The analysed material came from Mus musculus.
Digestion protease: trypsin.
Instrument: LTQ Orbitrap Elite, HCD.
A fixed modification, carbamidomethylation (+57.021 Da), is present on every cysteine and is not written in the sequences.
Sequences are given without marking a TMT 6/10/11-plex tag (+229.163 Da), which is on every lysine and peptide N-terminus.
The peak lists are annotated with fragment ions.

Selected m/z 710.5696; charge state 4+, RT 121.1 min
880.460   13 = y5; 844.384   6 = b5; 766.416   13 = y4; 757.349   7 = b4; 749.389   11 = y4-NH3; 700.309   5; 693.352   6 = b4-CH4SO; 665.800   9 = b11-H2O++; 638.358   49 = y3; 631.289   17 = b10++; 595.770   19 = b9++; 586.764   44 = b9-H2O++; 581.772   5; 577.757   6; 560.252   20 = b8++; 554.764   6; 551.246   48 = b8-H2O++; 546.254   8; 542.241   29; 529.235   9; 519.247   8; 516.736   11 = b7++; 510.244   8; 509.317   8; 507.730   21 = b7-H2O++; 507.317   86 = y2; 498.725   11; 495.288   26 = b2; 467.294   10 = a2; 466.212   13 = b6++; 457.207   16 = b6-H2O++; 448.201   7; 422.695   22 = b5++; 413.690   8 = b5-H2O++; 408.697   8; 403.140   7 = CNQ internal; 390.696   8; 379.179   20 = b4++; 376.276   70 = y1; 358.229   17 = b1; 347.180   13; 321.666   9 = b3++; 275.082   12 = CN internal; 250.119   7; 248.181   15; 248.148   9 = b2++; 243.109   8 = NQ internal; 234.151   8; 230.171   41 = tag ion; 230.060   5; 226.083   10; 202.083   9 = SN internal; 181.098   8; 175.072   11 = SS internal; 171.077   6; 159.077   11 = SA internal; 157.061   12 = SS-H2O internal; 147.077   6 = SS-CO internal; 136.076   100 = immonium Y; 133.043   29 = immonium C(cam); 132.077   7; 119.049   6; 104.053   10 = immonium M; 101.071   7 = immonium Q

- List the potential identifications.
  QHM[Oxidation]DSSTSAASSSNYCNQMMK, 99%

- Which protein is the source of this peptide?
  Ribonuclease pancreatic (RNASE1, P61823, Bos taurus), residues 37 to 57.